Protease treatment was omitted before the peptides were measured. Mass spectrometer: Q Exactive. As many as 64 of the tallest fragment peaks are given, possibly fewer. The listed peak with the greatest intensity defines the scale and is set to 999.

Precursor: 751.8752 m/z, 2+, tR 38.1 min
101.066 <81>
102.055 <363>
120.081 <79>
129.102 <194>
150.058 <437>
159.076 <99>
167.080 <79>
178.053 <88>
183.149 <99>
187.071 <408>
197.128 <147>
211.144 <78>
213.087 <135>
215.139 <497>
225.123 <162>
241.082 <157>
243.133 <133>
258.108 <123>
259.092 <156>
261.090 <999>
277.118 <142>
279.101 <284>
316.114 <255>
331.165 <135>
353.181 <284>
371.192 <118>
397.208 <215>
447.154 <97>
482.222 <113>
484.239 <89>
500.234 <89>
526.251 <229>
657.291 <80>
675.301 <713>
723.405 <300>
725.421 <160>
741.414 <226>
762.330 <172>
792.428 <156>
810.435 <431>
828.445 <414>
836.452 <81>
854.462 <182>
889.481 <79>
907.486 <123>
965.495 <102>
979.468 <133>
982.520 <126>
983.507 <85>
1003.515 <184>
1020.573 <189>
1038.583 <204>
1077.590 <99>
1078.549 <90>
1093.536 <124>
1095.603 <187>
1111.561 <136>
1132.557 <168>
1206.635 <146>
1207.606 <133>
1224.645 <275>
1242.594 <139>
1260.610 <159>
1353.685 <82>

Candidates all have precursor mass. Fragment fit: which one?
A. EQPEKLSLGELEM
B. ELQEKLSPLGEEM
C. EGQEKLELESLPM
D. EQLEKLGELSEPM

The answer is B, ELQEKLSPLGEEM.

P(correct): 0.99
Ion assignments: a1+ at 102.06; y1+ at 150.06; int(GE-CO) at 159.08; int(PL-CO) at 183.15; int(GE) at 187.07; int(PL) at 211.14; a2+ at 215.14; b2-H2O+ at 225.12; int(EE-H2O) at 241.08; b2+ at 243.13; int(QE) at 258.11; int(EE) at 259.09; y2-H2O+ at 261.09; y2+ at 279.10; int(GEE) at 316.11; b3-H2O+ at 353.18; b3+ at 371.19; int(PLGE) at 397.21; y4-H2O+ at 447.15; b4-H2O+ at 482.22; b4+ at 500.23; int(PLGEE) at 526.25; y6-H2O+ at 657.29; y6+ at 675.30; b6-H2O+ at 723.41; b6+ at 741.41; y7+ at 762.33; b7-H2O+ at 810.44; b7+ at 828.45; b8-H2O+ at 907.49; y9+ at 1003.52; b9-H2O+ at 1020.57; b9+ at 1038.58; b10-H2O+ at 1077.59; b10+ at 1095.60; y10+ at 1132.56; b11-H2O+ at 1206.64; b11+ at 1224.65; y11-H2O+ at 1242.59; y11+ at 1260.61; b12+ at 1353.69